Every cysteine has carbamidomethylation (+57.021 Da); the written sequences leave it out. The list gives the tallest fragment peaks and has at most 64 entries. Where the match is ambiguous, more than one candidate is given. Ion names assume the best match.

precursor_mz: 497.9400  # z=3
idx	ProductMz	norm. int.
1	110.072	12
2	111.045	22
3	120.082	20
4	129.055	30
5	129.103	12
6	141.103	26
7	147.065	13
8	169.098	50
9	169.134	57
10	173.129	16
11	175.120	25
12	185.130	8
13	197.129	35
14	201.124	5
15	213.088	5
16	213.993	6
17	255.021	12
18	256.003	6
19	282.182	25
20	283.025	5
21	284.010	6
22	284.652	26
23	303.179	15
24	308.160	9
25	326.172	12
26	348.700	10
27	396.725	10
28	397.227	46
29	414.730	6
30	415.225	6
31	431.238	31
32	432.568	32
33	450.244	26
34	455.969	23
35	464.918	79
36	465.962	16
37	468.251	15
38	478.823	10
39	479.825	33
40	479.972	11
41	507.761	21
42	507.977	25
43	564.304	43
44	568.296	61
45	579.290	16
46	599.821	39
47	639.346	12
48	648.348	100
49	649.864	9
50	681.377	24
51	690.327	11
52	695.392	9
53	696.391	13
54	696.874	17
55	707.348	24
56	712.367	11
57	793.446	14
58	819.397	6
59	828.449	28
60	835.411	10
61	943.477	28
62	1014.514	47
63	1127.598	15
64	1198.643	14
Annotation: y1 at 175.120; y2 at 303.179; y3 at 431.238; y4 at 568.296; y4^2 at 284.652; y5 at 681.377; y6 at 828.449; y6^2 at 414.730; y7 at 943.477; y8 at 1014.514; y8^2 at 507.761; y9 at 1127.598; y9^2 at 564.304; y10 at 1198.643; y10^2 at 599.821; y11^2 at 648.348; y11^3 at 432.568; y12^2 at 696.874; y12^3 at 464.918; b2 at 197.129; y11-H2O^2 at 639.346; a2 at 169.134; internal PA-CO at 141.103; internal PA at 169.098; internal AL at 185.130; internal PAL at 282.182; internal PALAD at 468.251; immonium H at 110.072; immonium F at 120.082
ID: VPPALADFIHQQR (confident)
PTMs: none | Formula: C68H106N20O18 | Calculated mass: 1490.7994 Da | Explained intensity: 65% | Bonds covered: 12 of 12 | Protein: Exosome complex component 10 (EXOSC10, Q01780) | Residues whose order the peaks leave open: none

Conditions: The sample derives from Homo sapiens. Fragmentation was carried out by HCD.